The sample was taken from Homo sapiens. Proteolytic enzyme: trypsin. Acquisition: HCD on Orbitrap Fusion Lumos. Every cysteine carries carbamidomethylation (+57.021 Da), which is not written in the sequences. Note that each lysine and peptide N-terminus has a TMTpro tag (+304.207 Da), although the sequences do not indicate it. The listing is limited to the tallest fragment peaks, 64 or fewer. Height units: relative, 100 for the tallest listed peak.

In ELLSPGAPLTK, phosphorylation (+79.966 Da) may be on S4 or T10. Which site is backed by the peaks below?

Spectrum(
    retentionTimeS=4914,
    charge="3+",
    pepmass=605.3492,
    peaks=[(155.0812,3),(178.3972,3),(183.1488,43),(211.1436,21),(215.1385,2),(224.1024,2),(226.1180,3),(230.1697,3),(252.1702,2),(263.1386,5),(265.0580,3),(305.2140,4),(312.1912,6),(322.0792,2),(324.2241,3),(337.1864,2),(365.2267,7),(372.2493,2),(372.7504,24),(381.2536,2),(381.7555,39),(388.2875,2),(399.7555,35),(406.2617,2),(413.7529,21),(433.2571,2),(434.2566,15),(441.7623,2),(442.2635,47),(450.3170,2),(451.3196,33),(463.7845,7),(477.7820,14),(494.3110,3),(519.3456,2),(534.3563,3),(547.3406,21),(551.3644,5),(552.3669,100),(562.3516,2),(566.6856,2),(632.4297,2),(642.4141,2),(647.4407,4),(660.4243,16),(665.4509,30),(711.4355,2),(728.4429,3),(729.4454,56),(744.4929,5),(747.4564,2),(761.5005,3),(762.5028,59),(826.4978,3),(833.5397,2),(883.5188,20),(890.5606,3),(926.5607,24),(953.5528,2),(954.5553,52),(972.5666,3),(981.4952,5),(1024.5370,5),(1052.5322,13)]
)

A fit to y4^2 at 381.7555, y2 at 552.3669 and y4 at 762.5028 is obtained with S4 and not with T10. The answer is S4, corresponding to ELLS[Phospho]PGAPLTK.

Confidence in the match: secure
Assignments:
int PG: 155.0812
int PL-CO: 183.1488
int PL: 211.1436
int LT: 215.1385
int PGA: 226.1180
int S[Phospho]P: 265.0580
whole tag: 305.2140
int PLT: 312.1912
int S[Phospho]PG: 322.0792
y3-H2O^2: 324.2241
y4-H2O^2: 372.7504
y4^2: 381.7555
a1: 406.2617
b1: 434.2566
y1: 451.3196
y7^2: 494.3110
a2: 519.3456
y2-H2O: 534.3563
b2: 547.3406
y2: 552.3669
a3: 632.4297
b3-H2O: 642.4141
y3-H2O: 647.4407
b3: 660.4243
y3: 665.4509
b4-H3PO4: 729.4454
y4-H2O: 744.4929
y4: 762.5028
b5-H3PO4: 826.4978
y5: 833.5397
b6-H3PO4: 883.5188
y6: 890.5606
b7-H3PO4: 954.5553
b6: 981.4952
a7: 1024.5370
b7: 1052.5322